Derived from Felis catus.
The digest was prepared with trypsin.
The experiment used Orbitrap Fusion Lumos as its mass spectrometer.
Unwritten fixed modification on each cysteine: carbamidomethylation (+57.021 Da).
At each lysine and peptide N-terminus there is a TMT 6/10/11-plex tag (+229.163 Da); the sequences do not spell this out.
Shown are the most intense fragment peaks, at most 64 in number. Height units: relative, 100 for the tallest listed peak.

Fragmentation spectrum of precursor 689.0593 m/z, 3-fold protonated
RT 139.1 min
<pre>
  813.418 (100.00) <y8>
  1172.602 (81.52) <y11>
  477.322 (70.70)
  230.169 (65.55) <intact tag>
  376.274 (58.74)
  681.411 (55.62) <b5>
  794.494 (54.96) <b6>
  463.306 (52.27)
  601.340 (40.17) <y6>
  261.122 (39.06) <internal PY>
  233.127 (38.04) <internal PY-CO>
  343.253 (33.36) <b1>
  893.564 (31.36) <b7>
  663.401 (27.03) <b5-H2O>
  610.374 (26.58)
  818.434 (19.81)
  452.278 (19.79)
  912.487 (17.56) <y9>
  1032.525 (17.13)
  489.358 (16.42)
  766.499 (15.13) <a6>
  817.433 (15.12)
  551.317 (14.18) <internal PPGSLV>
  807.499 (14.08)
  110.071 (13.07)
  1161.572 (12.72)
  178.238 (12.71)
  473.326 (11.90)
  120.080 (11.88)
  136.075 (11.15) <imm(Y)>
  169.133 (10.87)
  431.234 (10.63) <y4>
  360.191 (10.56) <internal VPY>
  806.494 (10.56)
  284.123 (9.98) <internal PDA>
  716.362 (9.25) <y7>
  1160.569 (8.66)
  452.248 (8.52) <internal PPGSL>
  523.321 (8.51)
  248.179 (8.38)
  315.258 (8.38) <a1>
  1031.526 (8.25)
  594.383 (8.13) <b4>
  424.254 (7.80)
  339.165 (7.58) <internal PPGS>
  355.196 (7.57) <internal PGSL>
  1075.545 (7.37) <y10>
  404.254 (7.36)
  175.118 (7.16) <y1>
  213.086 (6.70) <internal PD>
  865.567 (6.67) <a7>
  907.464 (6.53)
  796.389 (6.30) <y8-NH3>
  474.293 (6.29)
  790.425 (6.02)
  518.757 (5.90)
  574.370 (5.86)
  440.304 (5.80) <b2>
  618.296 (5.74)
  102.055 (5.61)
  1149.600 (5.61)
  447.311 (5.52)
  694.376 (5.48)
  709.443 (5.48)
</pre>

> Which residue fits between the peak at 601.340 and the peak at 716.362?
For a gap of 115.022, the match is aspartate (D), with residue mass 115.027.

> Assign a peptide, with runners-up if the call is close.
LPPGSLVPYVPDAVGQAR
Confidence in the match: confident, 99%
Competing matches: none close
Likely co-fragmented peptide: IMVEDVDEPPVFSK [z=3] - 376.274 (y1) | 463.306 (y2) | 474.293 (b2) | 610.374 (y3) | 709.443 (y4) | 806.494 (y5) | 817.433 (b5) | 1031.526 (b7) | 1160.569 (b8)